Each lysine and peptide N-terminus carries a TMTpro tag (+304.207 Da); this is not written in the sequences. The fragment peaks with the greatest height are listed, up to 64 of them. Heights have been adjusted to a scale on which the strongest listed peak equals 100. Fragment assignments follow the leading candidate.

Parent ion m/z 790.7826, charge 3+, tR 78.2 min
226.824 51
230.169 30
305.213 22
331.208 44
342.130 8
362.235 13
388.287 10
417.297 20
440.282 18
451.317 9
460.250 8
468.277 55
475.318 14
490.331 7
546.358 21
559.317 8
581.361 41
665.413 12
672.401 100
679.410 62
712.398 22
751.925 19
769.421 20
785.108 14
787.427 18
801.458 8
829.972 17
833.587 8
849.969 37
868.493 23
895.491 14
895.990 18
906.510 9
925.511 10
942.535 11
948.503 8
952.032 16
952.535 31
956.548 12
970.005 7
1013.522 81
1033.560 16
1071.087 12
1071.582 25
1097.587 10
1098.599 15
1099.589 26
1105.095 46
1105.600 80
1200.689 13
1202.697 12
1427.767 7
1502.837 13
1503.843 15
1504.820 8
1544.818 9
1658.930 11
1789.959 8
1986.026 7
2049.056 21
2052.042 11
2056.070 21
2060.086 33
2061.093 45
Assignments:
331.208  y3 +GVR
460.250  y4 +E
559.317  y5 +V
672.401  y6 +L
787.427  y7 +D
1013.522  y9 +PE
1502.837  y11 +GK
751.925  y11++
801.458  y12++ +V
1658.930  y13 +G
829.972  y13++
1789.959  y14 +M
895.491  y14++
952.032  y15++ +L
468.277  b1 +Y
581.361  b2 +L
712.398  b3 +M
769.421  b4 +G
868.493  b5 +V
925.511  b6 +G
679.410  b7++ +K
849.969  b10++ +PED
906.510  b11++ +L
440.282  a1
785.108  p-NH3+++
342.130  PED internal
490.331  GK internal
305.213  intact tag
895.990  y14++ iso1
952.535  y15++ iso1
1503.843  y11 iso1
What it could be:
#1 YLMGVGKPEDLVEGVR (prob. 0.99)
Modified residues: only the fixed ones
Formula: C94[13C]14H178N22[15N]4O30S
Calculated monoisotopic mass: 2369.3274 Da
Error: -0.6 ppm
Backbone bonds with an ion: 12 of 15

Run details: Digestion enzyme: trypsin. Measured on Orbitrap Fusion Lumos.